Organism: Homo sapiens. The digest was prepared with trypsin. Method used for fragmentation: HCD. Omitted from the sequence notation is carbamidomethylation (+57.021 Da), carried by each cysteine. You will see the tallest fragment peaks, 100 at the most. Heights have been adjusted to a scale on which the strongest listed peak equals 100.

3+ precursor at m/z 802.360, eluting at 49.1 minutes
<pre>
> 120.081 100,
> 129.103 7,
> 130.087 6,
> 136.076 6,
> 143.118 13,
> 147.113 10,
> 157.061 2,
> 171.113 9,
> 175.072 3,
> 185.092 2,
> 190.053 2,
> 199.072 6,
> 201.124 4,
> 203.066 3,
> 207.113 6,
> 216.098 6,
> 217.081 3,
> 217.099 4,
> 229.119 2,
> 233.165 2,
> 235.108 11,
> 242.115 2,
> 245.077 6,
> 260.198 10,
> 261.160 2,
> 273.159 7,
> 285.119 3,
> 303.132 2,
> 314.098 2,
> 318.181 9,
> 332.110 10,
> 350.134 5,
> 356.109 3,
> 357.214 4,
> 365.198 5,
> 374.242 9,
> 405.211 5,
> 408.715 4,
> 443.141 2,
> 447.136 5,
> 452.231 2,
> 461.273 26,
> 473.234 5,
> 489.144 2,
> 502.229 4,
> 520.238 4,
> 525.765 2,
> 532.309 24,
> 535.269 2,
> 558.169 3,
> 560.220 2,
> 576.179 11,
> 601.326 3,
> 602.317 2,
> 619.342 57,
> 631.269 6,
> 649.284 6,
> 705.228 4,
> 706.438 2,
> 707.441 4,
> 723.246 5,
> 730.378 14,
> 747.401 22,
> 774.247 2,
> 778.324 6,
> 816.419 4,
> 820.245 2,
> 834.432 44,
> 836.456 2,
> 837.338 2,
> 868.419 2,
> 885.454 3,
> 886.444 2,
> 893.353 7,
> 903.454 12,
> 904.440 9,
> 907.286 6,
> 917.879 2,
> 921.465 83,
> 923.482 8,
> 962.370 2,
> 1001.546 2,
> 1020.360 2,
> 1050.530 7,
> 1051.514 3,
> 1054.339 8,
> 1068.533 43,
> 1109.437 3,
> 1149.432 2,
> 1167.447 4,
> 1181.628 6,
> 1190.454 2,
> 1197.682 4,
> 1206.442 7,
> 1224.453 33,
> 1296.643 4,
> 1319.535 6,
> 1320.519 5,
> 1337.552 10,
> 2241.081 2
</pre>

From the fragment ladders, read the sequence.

Precursor m/z 802.360, charge 3+, neutral mass 2404.058 Da.

Reading from the C-terminal end, the y series starts at water plus a proton (19.018):
y1 147.113: +128.095 = K
y2 260.198: +113.085 = L/I
y3 374.242: +114.044 = N
y4 461.273: +87.031 = S
y5 532.309: +71.036 = A
y6 619.342: +87.033 = S
y7 747.401: +128.059 = Q
y8 834.432: +87.031 = S
y9 921.465: +87.033 = S
y10 1068.533: +147.068 = F
y11 1181.628: +113.095 = L/I
y12 1296.643: +115.015 = D
Remaining mass between the last y ion and MH+: 1108.42 = unidentified residues

b series | from N-terminus | start H+ (1.007):
b2 171.113: +170.106 = possibly A + V, or G + L/I
b3 318.181: +147.068 = F
b4 405.211: +87.030 = S
b5 520.238: +115.027 = D
b6 649.284: +129.046 = E
b7 778.324: +129.040 = E
b8 893.353: +115.029 = D
b10 1109.437: +216.084 = possibly D + T, or E + S
b11 1224.453: +115.016 = D

Partial sequence: <gap 170.106>FSDEED<gap 216.084>DLFSSQSASNLK. L stands for leucine or isoleucine, which have the same mass.

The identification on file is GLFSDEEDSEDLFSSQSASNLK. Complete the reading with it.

Gap 170.106 -> GL (170.106)
Gap 216.084 -> SE (216.075)
The whole peptide comes to 2404.055 Da, against 2404.058 measured.

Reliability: secure, 99%
Peak labels: 120.081 is immonium F | 921.465 is y9 | 619.342 is y6 | 834.432 is y8 | 1068.533 is y10 | 1224.453 is b11 | 461.273 is y4 | 532.309 is y5 | 747.401 is y7 | 730.378 is y7-NH3 | 143.118 is a2 | 903.454 is y9-H2O | 235.108 is internal FS | 260.198 is y2 | 332.110 is internal SDE | 147.113 is y1 | 171.113 is b2 | 374.242 is y3 | 318.181 is b3 | 904.440 is y9-NH3 | 129.103 is y1-H2O | 1206.442 is b11-H2O | 893.353 is b8 | 1050.530 is y10-H2O | 245.077 is internal DE | 216.098 is internal SQ | 207.113 is internal FS-CO | 199.072 is internal SE-H2O | 778.324 is b7 | 130.087 is y1-NH3 | 631.269 is b6-H2O | 1319.535 is b12-H2O | 649.284 is b6 | 1181.628 is y11 | 350.134 is internal FSD | 365.198 is y7-H2O++ | 405.211 is b4 | 447.136 is internal DSED | 408.715 is y8-H2O++ | 502.229 is b5-H2O | 520.238 is b5 | 201.124 is internal DL-CO | 357.214 is y3-NH3 | 816.419 is y8-H2O | 217.099 is internal FS-H2O | 1296.643 is y12 | 285.119 is internal SSQ-H2O | 601.326 is y6-H2O | 175.072 is internal SS | 1109.437 is b10 | 203.066 is internal SD | 217.081 is internal SE | 1051.514 is y10-NH3 | 489.144 is internal DEED | 261.160 is internal LF | 229.119 is internal DL | 233.165 is internal LF-CO | 157.061 is internal SS-H2O | 525.765 is y10-H2O++ | 452.231 is y9-H2O++ | 314.098 is internal SDE-H2O | 303.132 is internal SSQ | 962.370 is b9-H2O | 602.317 is y6-NH3